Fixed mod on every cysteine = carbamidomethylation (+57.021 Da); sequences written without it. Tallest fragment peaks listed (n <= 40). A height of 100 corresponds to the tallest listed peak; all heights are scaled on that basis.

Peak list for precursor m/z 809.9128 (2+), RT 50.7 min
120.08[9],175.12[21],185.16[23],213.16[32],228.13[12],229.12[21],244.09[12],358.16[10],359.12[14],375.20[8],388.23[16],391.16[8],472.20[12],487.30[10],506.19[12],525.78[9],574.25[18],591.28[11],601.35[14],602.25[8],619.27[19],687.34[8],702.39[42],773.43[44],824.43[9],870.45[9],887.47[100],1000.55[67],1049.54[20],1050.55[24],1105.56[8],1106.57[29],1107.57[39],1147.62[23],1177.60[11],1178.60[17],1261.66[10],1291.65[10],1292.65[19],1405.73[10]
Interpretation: LDENFLNATNVNVR (prob. 99%)
Modified residues: none
Formula: C69H111N21O24
Calculated monoisotopic mass: 1617.8111 Da
Intensity explained: 64%
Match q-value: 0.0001
Source protein: Fatty acyl-CoA reductase (PSYICH_LOCUS10448, A0A9P0D440)
Position in protein: 122-135
Species: Psylliodes chrysocephalus
Precursor neutral mass: 1617.811 Da
Fragment assignments:
m/z 120.08: F immonium
m/z 175.12: y(1)
m/z 228.13: int. LN
m/z 229.12: b(2)
m/z 244.09: int. EN
m/z 358.16: b(3)
m/z 359.12: int. DEN
m/z 375.20: int. NFL
m/z 388.23: y(3)
m/z 391.16: int. ENF
m/z 472.20: b(4)
m/z 487.30: y(4)
m/z 506.19: int. DENF
m/z 591.28: a(5)
m/z 601.35: y(5)
m/z 602.25: b(5)-NH3
m/z 619.27: b(5)
m/z 702.39: y(6)
m/z 773.43: y(7)
m/z 870.45: y(8)-NH3
m/z 887.47: y(8)
m/z 1000.55: y(9)
m/z 1147.62: y(10)
m/z 1261.66: y(11)

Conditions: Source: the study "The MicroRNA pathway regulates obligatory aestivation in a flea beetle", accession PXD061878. Sample: Psylliodes chrysocephalus. Experimental condition: material: whole body, adult females (pool of 4). Proteins were cut into peptides with trypsin. Instrument = Q Exactive; fragmentation = HCD.